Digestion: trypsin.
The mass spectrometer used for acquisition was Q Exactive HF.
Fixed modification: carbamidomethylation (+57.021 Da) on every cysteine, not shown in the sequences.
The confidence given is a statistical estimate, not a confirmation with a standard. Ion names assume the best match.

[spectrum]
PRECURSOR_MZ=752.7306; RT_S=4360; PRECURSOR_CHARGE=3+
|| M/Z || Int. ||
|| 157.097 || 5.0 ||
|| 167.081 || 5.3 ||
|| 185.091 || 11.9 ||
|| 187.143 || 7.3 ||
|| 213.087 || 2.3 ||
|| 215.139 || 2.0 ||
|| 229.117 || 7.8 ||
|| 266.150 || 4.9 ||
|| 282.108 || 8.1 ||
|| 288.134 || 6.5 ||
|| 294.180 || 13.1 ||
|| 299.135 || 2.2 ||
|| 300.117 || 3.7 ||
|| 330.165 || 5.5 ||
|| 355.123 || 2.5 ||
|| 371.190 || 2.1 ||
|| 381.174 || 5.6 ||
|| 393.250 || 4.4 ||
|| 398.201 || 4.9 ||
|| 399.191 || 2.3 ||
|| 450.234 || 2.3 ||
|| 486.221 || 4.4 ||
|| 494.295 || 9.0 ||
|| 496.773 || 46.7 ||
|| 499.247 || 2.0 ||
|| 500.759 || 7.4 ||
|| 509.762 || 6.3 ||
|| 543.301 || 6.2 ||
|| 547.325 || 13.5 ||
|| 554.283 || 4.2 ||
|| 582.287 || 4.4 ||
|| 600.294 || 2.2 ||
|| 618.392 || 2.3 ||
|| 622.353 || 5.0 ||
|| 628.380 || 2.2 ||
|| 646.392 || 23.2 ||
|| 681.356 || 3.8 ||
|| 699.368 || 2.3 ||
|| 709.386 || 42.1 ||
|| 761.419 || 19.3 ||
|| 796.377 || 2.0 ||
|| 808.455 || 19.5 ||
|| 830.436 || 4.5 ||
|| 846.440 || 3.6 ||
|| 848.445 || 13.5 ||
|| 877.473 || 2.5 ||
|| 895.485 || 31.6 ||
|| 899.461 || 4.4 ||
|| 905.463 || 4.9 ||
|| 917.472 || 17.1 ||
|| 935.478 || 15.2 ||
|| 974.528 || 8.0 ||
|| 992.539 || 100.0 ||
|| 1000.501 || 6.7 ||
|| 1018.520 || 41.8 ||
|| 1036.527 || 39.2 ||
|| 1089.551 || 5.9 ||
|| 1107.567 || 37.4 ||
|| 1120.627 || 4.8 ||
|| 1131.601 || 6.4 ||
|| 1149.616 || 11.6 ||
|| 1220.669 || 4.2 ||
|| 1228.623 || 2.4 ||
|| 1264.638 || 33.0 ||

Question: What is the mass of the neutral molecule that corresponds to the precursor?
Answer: First m/z − 1.00728, then × 3: 2255.170 Da.

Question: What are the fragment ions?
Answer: 294.180 -> y2, 393.250 -> y3, 494.295 -> y4, 622.353 -> y5, 709.386 -> y6, 808.455 -> y7, 895.485 -> y8, 992.539 -> y9, 496.773 -> y9²⁺, 1107.567 -> y10, 554.283 -> y10²⁺, 547.325 -> b5, 646.392 -> b6, 761.419 -> b7, 848.445 -> b8, 935.478 -> b9, 1036.527 -> b10, 1149.616 -> b11, 1264.638 -> b12, 681.356 -> b13²⁺, 877.473 -> y8-H2O, 974.528 -> y9-H2O, 1089.551 -> y10-H2O, 628.380 -> b6-H2O, 830.436 -> b8-H2O, 917.472 -> b9-H2O, 1018.520 -> b10-H2O, 509.762 -> b10-H2O²⁺, 1131.601 -> b11-H2O, 618.392 -> a6, 157.097 -> internal PS-CO, 167.081 -> internal PS-H2O, 185.091 -> internal PS, 187.143 -> internal TI-CO, 213.087 -> internal DP, 215.139 -> internal TI, 229.117 -> internal ID, 282.108 -> internal DPS-H2O, 300.117 -> internal DPS, 330.165 -> internal TID, 371.190 -> internal PSVS, 499.247 -> internal PSVSQ, 600.294 -> internal PSVSQT

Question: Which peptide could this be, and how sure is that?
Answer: KGTFLVDSSTIDPSVSQTVFK
Assignment confidence: near certain, 99%

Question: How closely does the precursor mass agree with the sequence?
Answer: m/z (calc) = 752.7301; error = +0.6 ppm.

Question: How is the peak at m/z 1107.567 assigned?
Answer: m/z 1107.567 is assigned as y10, that is, the last 10 residues (DPSVSQTVFK), charge 1+.

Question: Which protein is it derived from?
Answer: 3-hydroxyisobutyrate dehydrogenase (A0A7M7QHM4), residues 110 to 130 (shared; other genes: 1).